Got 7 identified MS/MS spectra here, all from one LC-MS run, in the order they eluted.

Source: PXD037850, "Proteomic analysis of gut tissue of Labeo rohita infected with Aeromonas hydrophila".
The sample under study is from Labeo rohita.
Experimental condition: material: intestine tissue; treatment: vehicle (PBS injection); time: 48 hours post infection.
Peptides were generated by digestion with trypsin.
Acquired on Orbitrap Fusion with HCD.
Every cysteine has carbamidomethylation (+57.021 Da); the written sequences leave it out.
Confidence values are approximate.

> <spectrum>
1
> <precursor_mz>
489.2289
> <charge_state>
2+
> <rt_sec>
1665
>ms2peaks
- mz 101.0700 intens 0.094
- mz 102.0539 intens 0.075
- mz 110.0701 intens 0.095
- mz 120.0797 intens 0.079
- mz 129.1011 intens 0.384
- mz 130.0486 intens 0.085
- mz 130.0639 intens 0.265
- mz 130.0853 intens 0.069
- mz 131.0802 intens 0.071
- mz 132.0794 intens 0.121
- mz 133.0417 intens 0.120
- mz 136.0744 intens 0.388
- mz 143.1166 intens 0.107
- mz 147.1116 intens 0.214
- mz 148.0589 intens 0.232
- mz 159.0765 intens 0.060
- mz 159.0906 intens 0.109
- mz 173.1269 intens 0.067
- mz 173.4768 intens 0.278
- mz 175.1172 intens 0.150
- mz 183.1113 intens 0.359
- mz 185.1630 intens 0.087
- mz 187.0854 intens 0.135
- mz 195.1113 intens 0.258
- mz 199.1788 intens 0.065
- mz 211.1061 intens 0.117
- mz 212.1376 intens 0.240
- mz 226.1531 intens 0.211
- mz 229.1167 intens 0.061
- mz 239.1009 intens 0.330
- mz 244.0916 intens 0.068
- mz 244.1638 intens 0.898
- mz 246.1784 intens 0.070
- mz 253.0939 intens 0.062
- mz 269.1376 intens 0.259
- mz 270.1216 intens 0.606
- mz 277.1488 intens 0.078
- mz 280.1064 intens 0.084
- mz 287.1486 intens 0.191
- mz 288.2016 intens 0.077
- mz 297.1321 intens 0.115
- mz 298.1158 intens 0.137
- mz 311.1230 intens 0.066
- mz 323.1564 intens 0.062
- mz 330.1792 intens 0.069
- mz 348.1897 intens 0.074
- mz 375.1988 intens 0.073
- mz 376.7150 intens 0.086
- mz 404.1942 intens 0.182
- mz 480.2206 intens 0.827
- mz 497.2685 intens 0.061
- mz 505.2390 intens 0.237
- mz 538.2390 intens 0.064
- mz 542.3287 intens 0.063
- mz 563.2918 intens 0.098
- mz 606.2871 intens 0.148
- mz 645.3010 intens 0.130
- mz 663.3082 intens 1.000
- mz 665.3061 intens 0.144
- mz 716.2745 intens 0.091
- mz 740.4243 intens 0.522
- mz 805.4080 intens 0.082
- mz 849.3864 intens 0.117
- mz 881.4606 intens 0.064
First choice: QWGTTCPK, 99%
Calculated monoisotopic mass: 976.4437 Da | Precursor mass error: -0.4 ppm | Bond coverage: 7 of 7 | Precursor neutral mass: 976.443 Da | Order taken from the database: none
Peak identities:
y1: 147.11
y2: 244.16
y3: 404.19
y4: 505.24
y5: 606.29
y6: 663.31
y7: 849.39
y1-H2O: 129.10
y1-NH3: 130.09
y2-H2O: 226.15
y6-H2O: 645.30
y6-H2O++: 323.16
b2-H2O: 297.13
b2-NH3: 298.12
b6-H2O: 716.27
a1: 101.07
a2: 287.15
precursor-H2O++: 480.22
imm. C(cam): 133.04
imm. W: 159.09

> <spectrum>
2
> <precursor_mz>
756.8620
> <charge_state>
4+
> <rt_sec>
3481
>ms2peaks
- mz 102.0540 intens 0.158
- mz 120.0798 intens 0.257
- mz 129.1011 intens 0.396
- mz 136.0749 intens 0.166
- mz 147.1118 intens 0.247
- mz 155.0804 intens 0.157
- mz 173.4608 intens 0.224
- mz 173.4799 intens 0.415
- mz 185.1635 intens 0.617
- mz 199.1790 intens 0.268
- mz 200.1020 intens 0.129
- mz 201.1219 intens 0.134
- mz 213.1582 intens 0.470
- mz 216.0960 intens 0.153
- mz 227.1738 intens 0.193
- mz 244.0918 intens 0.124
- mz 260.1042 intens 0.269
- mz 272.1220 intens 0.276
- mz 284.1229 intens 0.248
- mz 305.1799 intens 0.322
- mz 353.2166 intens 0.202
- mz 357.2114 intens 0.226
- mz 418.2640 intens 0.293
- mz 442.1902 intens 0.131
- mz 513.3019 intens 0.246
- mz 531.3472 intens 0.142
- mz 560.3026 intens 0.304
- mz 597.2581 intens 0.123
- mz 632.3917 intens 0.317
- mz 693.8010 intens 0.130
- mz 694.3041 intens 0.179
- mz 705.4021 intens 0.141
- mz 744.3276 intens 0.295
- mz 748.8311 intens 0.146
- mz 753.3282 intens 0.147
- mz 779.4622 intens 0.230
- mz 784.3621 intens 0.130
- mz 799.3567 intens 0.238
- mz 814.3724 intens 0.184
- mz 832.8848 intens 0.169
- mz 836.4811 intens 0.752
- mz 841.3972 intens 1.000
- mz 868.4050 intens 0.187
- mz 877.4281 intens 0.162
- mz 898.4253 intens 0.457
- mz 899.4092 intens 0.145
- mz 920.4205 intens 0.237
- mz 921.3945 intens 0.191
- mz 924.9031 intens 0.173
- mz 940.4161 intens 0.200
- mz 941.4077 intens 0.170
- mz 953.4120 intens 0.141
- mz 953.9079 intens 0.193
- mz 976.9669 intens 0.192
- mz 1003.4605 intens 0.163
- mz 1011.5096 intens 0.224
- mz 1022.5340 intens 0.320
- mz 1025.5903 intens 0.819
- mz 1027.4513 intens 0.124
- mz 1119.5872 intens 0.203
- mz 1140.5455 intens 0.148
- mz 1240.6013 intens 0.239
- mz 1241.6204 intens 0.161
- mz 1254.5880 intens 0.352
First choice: KSTENDKEADANTTVEDGPGEGFTILSAK, 90%
Calculated monoisotopic mass: 3023.4207 Da | Precursor mass error: -0.6 ppm | Bond coverage: 12 of 28 | Source protein: Core histone macro-H2A (H4Q32_008982, A0ABQ8M3Z5) | Precursor neutral mass: 3023.419 Da | Order taken from the database: K1-A9, D10-T14, V15-D17, G20-E21, S27-A28
Peak identities:
y1: 147.11
y3: 305.18
y4: 418.26
y5: 531.35
y6: 632.39
y7: 779.46
y8: 836.48
y10: 1022.53
y11: 1119.59
y11++: 560.30
b9: 1003.46
b14++: 753.33
b17++: 924.90
b18++: 953.41
y1-H2O: 129.10
y2-NH3: 201.12
b5-NH3++: 272.12
b13-H2O++: 693.80
b13-NH3++: 694.30
b14-H2O++: 744.33
internal GEG: 244.09
internal PGE: 284.12
imm. E: 102.05
imm. F: 120.08
b18++ 13C: 953.91

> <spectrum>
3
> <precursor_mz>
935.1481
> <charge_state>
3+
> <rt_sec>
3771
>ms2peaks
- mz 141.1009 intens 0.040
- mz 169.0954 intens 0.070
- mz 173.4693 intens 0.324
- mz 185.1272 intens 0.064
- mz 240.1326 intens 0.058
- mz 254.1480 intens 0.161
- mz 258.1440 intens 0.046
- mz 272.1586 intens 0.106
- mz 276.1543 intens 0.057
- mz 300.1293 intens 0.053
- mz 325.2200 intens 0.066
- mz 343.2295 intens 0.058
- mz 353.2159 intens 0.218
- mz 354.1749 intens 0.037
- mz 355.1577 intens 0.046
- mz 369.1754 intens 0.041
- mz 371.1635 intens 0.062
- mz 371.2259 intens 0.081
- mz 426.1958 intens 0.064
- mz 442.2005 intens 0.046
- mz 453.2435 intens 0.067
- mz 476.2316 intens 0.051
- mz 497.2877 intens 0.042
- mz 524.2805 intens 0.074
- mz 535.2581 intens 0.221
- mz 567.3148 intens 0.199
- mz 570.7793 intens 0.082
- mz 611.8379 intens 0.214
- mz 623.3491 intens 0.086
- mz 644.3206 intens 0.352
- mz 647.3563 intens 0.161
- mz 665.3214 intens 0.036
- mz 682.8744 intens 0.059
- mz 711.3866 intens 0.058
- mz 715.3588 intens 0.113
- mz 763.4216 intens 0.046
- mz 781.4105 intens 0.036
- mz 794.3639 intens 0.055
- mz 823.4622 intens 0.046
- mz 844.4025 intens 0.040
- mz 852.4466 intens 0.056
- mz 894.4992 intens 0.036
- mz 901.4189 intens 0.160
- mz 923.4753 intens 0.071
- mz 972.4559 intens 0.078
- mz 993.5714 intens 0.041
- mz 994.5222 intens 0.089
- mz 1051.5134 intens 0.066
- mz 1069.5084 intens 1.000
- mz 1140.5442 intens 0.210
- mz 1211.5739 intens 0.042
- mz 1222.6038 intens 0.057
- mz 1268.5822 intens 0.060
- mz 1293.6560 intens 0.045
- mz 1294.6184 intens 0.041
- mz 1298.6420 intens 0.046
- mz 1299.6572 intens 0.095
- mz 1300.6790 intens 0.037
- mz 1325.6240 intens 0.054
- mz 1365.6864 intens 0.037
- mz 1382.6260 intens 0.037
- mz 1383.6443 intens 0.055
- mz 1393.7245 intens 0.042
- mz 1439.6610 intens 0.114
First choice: LASVPAGGAVAVSAAAAGGGGAAPAGEAPAAEEK, 99%
Calculated monoisotopic mass: 2802.4148 Da | Precursor mass error: +2.7 ppm | Bond coverage: 18 of 33 | Source protein: Large ribosomal subunit protein P2 (H4Q32_012454, A0ABQ8MLZ7) | Precursor neutral mass: 2802.422 Da | Order taken from the database: L1-A2, P5-V10, S13-A17, P29-A30, A31-E32, E33-K34
Peak identities:
y2: 276.15
y4: 476.23
y6: 644.32
y7: 715.36
y8: 844.40
y9: 901.42
y10: 972.46
y11: 1069.51
y11++: 535.26
y12: 1140.54
y12++: 570.78
y13: 1211.57
y15: 1325.62
y17: 1439.66
b2: 185.13
b3: 272.16
b4: 371.23
b10: 823.46
b11: 894.50
b12: 993.57
y2-H2O: 258.14
b3-H2O: 254.15
b4-H2O: 353.22
a4: 343.23
internal PA-CO: 141.10
internal PA: 169.10
internal AAP: 240.13
internal PAGGA: 354.17
internal PAGE: 355.16
internal EAPA: 369.18
internal PAGEA: 426.20
internal PAGGAV: 453.24

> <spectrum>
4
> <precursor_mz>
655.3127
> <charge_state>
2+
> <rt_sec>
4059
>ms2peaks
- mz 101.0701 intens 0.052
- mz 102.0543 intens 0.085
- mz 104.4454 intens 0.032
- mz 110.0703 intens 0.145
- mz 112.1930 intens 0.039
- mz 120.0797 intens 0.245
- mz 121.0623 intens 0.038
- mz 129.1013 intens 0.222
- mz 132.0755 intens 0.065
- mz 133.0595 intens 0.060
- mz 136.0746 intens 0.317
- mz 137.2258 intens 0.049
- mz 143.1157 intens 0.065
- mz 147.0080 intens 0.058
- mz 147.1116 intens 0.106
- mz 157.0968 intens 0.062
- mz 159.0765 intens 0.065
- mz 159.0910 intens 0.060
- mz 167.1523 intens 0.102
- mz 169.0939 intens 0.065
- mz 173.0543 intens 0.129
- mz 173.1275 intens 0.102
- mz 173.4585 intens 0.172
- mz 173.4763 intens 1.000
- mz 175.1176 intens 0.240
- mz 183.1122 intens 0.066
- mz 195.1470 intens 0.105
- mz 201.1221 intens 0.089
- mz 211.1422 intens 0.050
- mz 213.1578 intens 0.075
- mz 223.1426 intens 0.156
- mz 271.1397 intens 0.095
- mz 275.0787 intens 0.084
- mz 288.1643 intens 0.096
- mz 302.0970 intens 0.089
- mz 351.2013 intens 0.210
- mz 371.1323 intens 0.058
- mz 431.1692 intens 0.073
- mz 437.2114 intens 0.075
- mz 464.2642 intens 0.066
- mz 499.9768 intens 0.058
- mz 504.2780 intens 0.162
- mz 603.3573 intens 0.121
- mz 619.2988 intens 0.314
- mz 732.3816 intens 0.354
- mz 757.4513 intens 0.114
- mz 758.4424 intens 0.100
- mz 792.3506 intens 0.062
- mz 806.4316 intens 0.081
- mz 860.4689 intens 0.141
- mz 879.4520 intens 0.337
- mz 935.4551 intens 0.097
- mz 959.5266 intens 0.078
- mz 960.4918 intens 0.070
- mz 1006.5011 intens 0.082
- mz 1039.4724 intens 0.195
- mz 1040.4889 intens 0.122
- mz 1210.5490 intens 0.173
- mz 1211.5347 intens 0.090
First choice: VGNCFLDTLDR, 99%
Calculated monoisotopic mass: 1308.6132 Da | Precursor mass error: -1.8 ppm | Bond coverage: 8 of 10 | Source protein: Fibrillin-2-like protein (ROHU_007003, A0A498MW06) | Precursor neutral mass: 1308.611 Da | Order taken from the database: T8-D10
Peak identities:
y1: 175.12
y4: 504.28
y5: 619.30
y6: 732.38
y7: 879.45
y8: 1039.47
y10: 1210.55
b2: 157.10
b3: 271.14
b4: 431.17
a2: 129.10
imm. F: 120.08

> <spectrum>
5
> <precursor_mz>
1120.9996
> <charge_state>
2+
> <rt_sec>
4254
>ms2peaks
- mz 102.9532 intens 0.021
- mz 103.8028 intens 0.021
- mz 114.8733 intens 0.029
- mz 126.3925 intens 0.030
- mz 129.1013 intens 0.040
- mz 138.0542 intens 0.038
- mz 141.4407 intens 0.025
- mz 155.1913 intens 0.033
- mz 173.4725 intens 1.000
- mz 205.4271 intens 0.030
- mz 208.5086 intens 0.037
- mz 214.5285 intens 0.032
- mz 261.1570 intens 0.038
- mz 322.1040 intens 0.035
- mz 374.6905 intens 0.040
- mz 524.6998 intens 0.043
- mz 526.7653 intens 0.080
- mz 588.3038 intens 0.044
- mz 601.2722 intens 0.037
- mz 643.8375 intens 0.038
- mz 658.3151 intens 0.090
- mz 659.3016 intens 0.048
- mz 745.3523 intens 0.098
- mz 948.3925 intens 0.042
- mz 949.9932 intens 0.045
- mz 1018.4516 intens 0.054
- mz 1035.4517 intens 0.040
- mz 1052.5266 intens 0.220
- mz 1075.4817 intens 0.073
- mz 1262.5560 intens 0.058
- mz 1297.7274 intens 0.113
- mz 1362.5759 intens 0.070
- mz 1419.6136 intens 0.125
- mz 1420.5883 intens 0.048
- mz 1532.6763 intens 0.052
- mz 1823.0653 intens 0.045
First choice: YGGSETNLGTWGSWSGPENNK, 90%
Calculated monoisotopic mass: 2239.9770 Da | Precursor mass error: +3.4 ppm | Bond coverage: 6 of 20 | Source protein: Glucosidase 2 subunit beta (H4Q32_009829, A0ABQ8MT88) | Precursor neutral mass: 2239.985 Da | Order taken from the database: Y1-L8, G9-W11, S13-W14, G16-N19, N20-K21
Peak identities:
y2: 261.16
y6: 658.32
y7: 745.35
y9: 1018.45
y10: 1075.48
y13: 1419.61
y1-H2O: 129.10

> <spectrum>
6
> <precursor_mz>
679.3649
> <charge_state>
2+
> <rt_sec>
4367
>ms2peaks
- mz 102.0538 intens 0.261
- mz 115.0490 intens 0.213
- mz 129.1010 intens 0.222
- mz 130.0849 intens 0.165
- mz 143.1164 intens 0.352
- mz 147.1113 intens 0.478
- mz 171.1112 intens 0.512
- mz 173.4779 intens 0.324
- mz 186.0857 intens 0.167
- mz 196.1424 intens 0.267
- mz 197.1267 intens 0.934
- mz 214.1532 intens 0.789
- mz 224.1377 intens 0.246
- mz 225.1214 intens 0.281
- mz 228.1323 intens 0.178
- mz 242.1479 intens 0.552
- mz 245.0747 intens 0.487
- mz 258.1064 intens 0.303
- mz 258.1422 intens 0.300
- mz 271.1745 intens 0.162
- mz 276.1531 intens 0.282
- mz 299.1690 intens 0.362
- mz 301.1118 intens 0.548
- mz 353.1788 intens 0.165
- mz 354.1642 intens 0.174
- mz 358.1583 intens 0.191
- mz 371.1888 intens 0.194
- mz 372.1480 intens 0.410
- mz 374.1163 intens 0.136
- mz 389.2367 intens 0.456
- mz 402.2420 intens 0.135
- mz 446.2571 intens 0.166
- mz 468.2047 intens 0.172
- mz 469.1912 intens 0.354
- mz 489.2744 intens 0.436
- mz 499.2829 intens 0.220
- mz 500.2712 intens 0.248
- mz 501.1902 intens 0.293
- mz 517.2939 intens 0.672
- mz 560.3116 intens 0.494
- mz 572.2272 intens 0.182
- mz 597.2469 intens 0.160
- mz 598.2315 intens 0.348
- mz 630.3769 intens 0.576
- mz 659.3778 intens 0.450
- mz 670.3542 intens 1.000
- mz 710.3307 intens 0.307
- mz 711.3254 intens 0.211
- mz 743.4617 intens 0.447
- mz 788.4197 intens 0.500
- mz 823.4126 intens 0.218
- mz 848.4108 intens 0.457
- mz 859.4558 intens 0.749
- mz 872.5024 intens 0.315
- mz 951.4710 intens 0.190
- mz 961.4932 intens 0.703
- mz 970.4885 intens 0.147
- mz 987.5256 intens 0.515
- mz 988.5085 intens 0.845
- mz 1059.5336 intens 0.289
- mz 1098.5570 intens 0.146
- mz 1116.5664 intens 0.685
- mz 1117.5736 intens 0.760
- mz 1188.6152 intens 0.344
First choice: QLEDELIQLEK, 99%
Calculated monoisotopic mass: 1356.7137 Da | Precursor mass error: +1.2 ppm | Bond coverage: 9 of 10 | Source protein: Serine beta-lactamase mitochondrial isoform X1 (ROHU_021114, A0A498MZD1) | Precursor neutral mass: 1356.715 Da | Order taken from the database: Q1-L2
Peak identities:
y1: 147.11
y2: 276.15
y3: 389.24
y4: 517.29
y5: 630.38
y6: 743.46
y7: 872.50
y8: 987.53
y9: 1116.57
b2: 242.15
b3: 371.19
y1-H2O: 129.10
y1-NH3: 130.08
y2-H2O: 258.14
y4-H2O: 499.28
y4-NH3: 500.27
y9-H2O: 1098.56
b2-H2O: 224.14
b2-NH3: 225.12
b3-H2O: 353.18
b3-NH3: 354.16
b4-H2O: 468.20
b4-NH3: 469.19
b5-H2O: 597.25
b5-NH3: 598.23
b6-H2O: 710.33
b7-H2O: 823.41
b8-H2O: 951.47
a2: 214.15
precursor-H2O++: 670.35
internal ED: 245.07
internal LED: 358.16
internal EDE: 374.12
imm. E: 102.05
y9 13C: 1117.57
Likely also present: VAAGVLCELALDK [z=2] - b2 171.11, b4 299.17, y4 446.26, y7 848.41, y8 961.49, y11 1188.62

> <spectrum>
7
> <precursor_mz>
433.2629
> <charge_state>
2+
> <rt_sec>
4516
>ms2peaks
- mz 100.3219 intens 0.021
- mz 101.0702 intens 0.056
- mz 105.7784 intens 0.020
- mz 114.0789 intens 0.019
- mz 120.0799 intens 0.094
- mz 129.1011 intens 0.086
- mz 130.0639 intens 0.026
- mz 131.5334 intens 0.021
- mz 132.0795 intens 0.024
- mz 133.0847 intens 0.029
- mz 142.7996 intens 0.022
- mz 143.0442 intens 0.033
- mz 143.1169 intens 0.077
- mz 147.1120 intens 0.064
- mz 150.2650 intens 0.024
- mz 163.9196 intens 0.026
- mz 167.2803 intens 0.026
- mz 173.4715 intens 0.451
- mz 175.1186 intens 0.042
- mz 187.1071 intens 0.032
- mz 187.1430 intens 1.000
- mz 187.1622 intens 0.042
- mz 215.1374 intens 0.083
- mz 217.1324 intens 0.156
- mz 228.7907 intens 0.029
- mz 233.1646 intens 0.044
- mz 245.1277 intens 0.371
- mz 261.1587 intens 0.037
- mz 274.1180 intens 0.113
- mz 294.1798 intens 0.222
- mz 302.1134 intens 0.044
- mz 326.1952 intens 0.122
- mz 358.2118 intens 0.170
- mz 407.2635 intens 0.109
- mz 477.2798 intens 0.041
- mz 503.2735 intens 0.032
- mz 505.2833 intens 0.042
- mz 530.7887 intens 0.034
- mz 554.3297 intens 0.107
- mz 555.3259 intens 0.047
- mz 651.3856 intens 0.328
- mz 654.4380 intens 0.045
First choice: TLPFIFK, 99%
Calculated monoisotopic mass: 864.5109 Da | Precursor mass error: +0.4 ppm | Bond coverage: 5 of 6 | Source protein: Interferon-induced 44-like protein (ROHU_022341, A0A498MU70) | Precursor neutral mass: 864.511 Da | Order taken from the database: T1-L2
Peak identities:
y1: 147.11
y2: 294.18
y3: 407.26
y4: 554.33
y5: 651.39
y5++: 326.20
b2: 215.14
y1-H2O: 129.10
a2: 187.14
internal PF-CO: 217.13
internal FI-CO: 233.16
internal PF: 245.13
internal FI: 261.16
internal LPF: 358.21
imm. F: 120.08